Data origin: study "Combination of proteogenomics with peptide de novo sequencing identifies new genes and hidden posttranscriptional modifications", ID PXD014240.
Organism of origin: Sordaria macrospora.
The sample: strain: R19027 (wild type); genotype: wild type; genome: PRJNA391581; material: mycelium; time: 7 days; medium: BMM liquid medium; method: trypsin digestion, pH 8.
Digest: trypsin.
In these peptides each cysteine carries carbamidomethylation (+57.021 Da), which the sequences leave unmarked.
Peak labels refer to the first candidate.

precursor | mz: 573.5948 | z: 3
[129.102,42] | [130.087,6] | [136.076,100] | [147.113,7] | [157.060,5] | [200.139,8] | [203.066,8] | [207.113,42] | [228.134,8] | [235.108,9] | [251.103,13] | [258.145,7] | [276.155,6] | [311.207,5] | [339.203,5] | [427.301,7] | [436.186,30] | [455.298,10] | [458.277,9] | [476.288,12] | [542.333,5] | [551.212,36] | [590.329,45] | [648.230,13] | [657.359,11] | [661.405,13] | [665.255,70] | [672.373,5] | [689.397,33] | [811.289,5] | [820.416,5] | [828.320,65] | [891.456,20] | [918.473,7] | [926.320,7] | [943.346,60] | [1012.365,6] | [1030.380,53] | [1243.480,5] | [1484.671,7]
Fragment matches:
* 147.113 = y1
* 276.155 = y2
* 436.186 = y3
* 551.212 = y4
* 665.255 = y5
* 828.320 = y6
* 943.346 = y7
* 1030.380 = y8
* 1243.480 = y10
* 1484.671 = y12
* 235.108 = b2
* 476.288 = b4
* 590.329 = b5
* 689.397 = b6
* 891.456 = b8
* 129.102 = y1-H2O
* 130.087 = y1-NH3
* 258.145 = y2-H2O
* 648.230 = y5-NH3
* 811.289 = y6-NH3
* 926.320 = y7-NH3
* 1012.365 = y8-H2O
* 458.277 = b4-H2O
* 672.373 = b6-NH3
* 207.113 = a2
* 661.405 = a6
* 200.139 = int LN-CO
* 203.066 = int SD
* 228.134 = int LN
* 455.298 = int KLNV
* 136.076 = Imm-Y
Sequence: AYKLNVSDYNDCEK (firm)
Formula: C73H111N19O27S; Monoisotopic mass: 1717.7618 Da; Precursor mass error: +0.5 ppm; Explained intensity: 92%; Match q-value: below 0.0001; Observed mass: 1717.763 Da